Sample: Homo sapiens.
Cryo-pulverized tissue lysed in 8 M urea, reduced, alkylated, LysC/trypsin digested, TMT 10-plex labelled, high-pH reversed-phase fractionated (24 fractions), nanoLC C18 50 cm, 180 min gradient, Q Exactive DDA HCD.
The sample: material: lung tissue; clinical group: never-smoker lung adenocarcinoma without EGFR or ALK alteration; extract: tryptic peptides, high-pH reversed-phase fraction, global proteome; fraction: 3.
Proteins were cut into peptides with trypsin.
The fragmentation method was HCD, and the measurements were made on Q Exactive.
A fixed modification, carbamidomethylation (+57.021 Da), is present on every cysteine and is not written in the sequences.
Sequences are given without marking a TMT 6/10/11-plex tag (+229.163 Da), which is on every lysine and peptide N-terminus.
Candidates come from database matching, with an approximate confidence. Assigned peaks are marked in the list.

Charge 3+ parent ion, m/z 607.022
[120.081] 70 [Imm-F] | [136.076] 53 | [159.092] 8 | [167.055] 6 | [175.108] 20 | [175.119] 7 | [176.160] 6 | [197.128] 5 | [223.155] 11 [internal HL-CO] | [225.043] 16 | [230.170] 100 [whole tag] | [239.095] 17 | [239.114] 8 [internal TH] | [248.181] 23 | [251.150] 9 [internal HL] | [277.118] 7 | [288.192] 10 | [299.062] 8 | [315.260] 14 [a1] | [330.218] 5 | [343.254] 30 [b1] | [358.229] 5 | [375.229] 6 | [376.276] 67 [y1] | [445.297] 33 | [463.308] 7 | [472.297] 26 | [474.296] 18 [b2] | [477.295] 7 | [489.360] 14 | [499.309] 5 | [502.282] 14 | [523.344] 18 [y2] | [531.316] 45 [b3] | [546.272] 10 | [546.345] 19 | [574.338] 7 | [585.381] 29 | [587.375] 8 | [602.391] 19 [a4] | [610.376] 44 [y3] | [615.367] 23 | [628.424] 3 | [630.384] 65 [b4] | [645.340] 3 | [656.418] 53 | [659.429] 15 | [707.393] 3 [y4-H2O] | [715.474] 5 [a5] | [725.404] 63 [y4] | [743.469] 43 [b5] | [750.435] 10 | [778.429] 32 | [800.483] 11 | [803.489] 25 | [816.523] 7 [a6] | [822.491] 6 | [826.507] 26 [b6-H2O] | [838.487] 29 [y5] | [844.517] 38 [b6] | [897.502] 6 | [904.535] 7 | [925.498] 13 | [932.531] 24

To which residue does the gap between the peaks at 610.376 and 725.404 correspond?
A gap of 115.028 fits aspartate (D), residue mass 115.027.

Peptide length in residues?
12 amino acid residues.

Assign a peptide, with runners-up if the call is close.
IMGVLTHLDSFK (0.99)

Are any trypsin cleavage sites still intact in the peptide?
No missed sites.

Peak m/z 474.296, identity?
m/z 474.296 corresponds to b2, i.e. the first 2 residues (IM), charge 1+.

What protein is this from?
Ribosome biogenesis protein BMS1 homolog (BMS1, Q14692), residues 179 to 190.